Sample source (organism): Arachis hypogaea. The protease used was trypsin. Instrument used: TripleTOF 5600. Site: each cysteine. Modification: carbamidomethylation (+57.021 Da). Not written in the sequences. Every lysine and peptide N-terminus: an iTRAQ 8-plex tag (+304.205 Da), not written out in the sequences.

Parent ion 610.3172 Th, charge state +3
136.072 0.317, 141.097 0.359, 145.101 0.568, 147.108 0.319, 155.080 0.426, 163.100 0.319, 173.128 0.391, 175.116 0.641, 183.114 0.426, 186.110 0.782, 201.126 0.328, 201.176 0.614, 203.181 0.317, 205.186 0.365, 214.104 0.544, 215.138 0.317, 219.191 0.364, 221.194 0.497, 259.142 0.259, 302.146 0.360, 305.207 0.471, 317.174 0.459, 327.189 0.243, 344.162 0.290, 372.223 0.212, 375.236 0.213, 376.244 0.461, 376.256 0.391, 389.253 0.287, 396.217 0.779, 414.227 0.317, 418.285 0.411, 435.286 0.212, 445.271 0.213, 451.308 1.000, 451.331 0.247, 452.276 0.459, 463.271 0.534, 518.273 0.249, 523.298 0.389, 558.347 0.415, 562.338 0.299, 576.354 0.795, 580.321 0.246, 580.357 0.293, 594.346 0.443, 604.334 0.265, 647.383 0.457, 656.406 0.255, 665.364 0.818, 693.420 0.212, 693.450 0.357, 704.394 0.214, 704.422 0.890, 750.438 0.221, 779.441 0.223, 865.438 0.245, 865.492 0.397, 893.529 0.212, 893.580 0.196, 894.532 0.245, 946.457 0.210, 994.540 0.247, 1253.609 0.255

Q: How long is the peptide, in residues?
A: Length: 14 residues.

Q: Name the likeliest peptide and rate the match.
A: ASLAGMESIFELTR 99%

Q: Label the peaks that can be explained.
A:
m/z 175.116: y(1)
m/z 259.142: y(2)-NH3
m/z 305.207: whole tag
m/z 372.223: y(3)-NH3
m/z 376.244: b(1)
m/z 389.253: y(3)
m/z 435.286: a(2)
m/z 445.271: b(2)-H2O
m/z 463.271: b(2)
m/z 518.273: y(4)
m/z 558.347: b(3)-H2O
m/z 576.354: b(3)
m/z 604.334: precursor-H2O^3
m/z 647.383: b(4)
m/z 665.364: y(5)
m/z 704.422: b(5)
m/z 865.492: y(7)
m/z 946.457: b(7)-H2O
m/z 994.540: y(8)
m/z 1253.609: y(11)